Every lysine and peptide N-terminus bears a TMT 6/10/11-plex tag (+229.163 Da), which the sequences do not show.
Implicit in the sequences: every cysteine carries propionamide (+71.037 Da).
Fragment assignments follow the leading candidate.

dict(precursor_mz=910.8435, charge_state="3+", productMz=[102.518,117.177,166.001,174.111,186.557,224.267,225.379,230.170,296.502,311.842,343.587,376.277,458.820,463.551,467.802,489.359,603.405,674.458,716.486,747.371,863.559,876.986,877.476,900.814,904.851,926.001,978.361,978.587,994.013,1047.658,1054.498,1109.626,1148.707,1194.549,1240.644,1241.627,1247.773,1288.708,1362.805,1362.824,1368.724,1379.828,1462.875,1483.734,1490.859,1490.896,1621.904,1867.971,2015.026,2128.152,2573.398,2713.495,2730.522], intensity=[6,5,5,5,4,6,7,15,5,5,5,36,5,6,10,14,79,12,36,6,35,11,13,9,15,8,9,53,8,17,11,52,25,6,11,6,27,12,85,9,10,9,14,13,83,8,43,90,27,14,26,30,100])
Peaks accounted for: y1 at 376.277; y2 at 489.359; y3 at 603.405; y4 at 716.486; y5 at 863.559; y6 at 978.587; y7 at 1109.626; y8 at 1240.644; y9 at 1368.724; y10 at 1483.734; b2 at 674.458; b5 at 1047.658; b6 at 1148.707; b7 at 1247.773; b8 at 1362.805; b9 at 1490.859; b10 at 1621.904; b11 2+ at 876.986; b12 at 1867.971; b13 at 2015.026; b14 at 2128.152; a9 at 1462.875; precursor-H2O 3+ at 904.851; precursor at 2730.522; cleaved tag at 230.170
Candidate: SKPYLTVDQMMDFINLK
Certainty: very high, 99%
Other candidates: none in contention
Modifications: only the fixed ones | Monoisotopic mass: 2729.5105 Da | Bond coverage: 13 of 16 | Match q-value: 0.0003 | Source protein: 1-phosphatidylinositol 4,5-bisphosphate phosphodiesterase beta-1 (Plcb1, Q9Z1B3)

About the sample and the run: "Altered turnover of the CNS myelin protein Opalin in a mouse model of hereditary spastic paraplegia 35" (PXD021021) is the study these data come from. organism=Mus musculus. The study asks how loss of fatty acid 2-hydroxylase (FA2H), the cause of spastic paraplegia 35, changes the protein make-up of central nervous system myelin. Brain myelin from wild-type and FA2H knockout mice aged 6, 13 and 17 months was compared by TMT-labelled quantitative proteomics. Sample conditions: material: brain myelin; mixed conditions: wild type and FA2H knockout at 6, 13 and 17 months. Enzyme used for proteolysis: trypsin. Instrument = LTQ Orbitrap Velos. Peaks come from MaxQuant's processed lists, in which most multiply charged fragments are given as 1+.